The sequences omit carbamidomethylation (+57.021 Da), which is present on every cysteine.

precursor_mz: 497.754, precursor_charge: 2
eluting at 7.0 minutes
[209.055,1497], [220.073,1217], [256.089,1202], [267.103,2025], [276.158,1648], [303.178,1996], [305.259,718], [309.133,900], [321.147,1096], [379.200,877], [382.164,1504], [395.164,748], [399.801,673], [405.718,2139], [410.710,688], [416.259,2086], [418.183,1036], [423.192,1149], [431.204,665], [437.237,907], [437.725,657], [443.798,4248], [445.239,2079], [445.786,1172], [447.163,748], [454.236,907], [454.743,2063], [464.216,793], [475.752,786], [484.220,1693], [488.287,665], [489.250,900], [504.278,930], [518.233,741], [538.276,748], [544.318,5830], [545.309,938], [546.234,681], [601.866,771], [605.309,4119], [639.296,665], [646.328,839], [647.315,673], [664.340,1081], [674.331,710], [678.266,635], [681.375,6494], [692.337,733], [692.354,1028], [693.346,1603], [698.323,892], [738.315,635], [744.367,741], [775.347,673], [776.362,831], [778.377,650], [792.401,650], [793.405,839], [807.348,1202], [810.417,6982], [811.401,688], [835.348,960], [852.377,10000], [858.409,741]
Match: SPEHQLQR
Confidence: 99%
Monoisotopic mass: 993.4992 Da; Precursor neutral mass: 993.493 Da; Order not fixed by the main ion series: Q7-R8
Fragment ions:
* 303.178 = y2
* 395.164 = int. EHQ
* 405.718 = y6(2+)
* 416.259 = y3
* 445.239 = y7-18(2+)
* 454.236 = y7(2+)
* 489.250 = parent-17(2+)
* 544.318 = y4
* 664.340 = y5-17
* 674.331 = b6-18
* 681.375 = y5
* 692.337 = b6
* 792.401 = y6-18
* 793.405 = y6-17
* 810.417 = y6

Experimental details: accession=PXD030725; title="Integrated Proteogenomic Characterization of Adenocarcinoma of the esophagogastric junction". Organism(s): Homo sapiens. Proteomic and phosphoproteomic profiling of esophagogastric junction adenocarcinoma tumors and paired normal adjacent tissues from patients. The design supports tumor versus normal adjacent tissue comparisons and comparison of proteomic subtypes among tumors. The sample was digested using trypsin. MS instrument: autoflex.